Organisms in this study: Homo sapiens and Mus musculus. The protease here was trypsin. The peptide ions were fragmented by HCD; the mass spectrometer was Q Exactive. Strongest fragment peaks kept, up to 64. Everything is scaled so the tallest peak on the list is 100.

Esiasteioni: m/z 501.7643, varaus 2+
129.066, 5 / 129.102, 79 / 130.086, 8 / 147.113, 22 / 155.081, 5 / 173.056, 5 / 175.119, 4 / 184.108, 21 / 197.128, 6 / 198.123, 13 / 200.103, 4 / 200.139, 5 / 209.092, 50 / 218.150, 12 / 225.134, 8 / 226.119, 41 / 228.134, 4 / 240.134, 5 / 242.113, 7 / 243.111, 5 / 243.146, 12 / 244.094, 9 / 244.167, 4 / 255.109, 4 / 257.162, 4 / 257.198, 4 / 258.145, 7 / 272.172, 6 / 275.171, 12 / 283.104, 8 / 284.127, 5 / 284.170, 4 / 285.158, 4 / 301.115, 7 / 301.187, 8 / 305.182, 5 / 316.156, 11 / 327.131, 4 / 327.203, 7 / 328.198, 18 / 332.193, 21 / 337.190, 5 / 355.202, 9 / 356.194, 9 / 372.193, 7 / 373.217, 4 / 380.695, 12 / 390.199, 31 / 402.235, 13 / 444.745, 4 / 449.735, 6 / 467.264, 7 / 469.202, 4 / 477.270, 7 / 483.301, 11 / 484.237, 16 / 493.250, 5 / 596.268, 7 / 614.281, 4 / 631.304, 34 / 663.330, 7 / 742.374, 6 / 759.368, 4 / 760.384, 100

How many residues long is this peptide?
Residues: 10.

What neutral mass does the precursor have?
Multiplying (m/z − 1.00728) by 2 gives a neutral mass of 1001.514 Da.

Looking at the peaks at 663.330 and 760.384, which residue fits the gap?
A residue mass of 97.053, that of proline (P), matches the observed gap of 97.054.

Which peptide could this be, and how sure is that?
NKPGEGSSVK [99%]

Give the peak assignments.
129.10 = y1-H2O | 130.09 = y1-NH3 | 147.11 = y1 | 225.13 = b2-H2O | 226.12 = b2-NH3 | 243.15 = b2 | 244.09 = internal-GEG | 380.70 = y8++ | 402.24 = y4-H2O | 444.75 = y9++ | 477.27 = y5 | 493.25 = precursor-NH3++ | 663.33 = y7 | 742.37 = y8-H2O | 760.38 = y8

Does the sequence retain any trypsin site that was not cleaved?
There are none.

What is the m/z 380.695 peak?
The ion y8++ gives the peak at m/z 380.695; it corresponds to the last 8 residues (PGEGSSVK), charge 2+.